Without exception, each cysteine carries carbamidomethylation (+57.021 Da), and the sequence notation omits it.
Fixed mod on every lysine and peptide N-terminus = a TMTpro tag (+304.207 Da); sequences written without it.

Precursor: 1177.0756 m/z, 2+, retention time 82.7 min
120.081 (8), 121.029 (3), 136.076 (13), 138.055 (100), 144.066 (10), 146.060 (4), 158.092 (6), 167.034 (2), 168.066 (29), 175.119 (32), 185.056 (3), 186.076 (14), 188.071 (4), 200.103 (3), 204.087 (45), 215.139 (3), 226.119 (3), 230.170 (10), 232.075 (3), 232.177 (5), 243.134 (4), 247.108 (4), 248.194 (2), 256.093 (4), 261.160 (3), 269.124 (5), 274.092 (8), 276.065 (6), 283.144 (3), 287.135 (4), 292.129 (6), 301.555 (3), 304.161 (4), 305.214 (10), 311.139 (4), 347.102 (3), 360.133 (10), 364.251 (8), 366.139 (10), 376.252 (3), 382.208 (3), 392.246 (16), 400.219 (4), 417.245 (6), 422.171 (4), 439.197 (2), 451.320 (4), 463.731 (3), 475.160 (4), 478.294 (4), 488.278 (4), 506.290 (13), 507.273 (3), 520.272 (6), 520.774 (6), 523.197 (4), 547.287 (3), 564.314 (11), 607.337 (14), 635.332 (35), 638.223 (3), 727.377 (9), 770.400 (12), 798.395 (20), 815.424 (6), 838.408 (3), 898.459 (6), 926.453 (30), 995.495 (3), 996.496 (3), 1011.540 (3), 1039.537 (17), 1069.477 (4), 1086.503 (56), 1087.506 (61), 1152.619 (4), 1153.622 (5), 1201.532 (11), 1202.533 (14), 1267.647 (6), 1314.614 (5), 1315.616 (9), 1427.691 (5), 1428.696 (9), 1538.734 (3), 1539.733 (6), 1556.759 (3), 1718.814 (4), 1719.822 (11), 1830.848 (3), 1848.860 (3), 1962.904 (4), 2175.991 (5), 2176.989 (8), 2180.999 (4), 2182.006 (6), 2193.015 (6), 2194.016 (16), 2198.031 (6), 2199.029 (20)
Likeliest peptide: SNEYQLIDCAQYFLER (confidence 0.99)
PTMs: only the fixed ones
Calculated monoisotopic mass: 2352.1381 Da
Error: -0.6 ppm
Cleavages seen: 14 of 15
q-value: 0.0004
Protein's organism: Rattus norvegicus
Stretches of unproven order: A10-Q11
Assigned peaks:
  175.119 y1 +R
  304.161 y2 +E
  417.245 y3 +L
  564.314 y4 +F
  727.377 y5 +Y
  1086.503 y8 +CAQ
  1201.532 y9 +D
  1314.614 y10 +I
  1718.814 y13 +YQL
  392.246 b1 +S
  506.290 b2 +N
  635.332 b3 +E
  798.395 b4 +Y
  926.453 b5 +Q
  1039.537 b6 +L
  1152.619 b7 +I
  1267.647 b8 +D
  1427.691 b9 +C
  158.092 y1-NH3
  287.135 y2-NH3
  400.219 y3-NH3
  547.287 y4-NH3
  838.408 y6-NH3
  1069.477 y8-NH3
  1538.734 y12-NH3
  1830.848 y14-NH3
  488.278 b2-H2O
  364.251 a1
  478.294 a2
  607.337 a3
  770.400 a4
  898.459 a5
  1011.540 a6
  347.102 int. DCA
  360.133 int. CAQ
  439.197 int. QYF
  475.160 int. DCAQ
  523.197 int. CAQY
  120.081 imm(F)
  136.076 imm(Y)
  305.214 whole tag
  1087.506 y8 isotope
  1153.622 b7 isotope
  1202.533 y9 isotope

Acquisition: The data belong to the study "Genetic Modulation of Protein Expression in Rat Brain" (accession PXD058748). The sample is from Rattus norvegicus. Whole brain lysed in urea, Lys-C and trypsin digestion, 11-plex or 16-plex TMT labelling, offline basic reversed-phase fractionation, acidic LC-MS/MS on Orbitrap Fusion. Sample conditions: material: whole brain. Proteins were proteolysed with trypsin. The peptide ions were fragmented by HCD; the mass spectrometer was Orbitrap Fusion.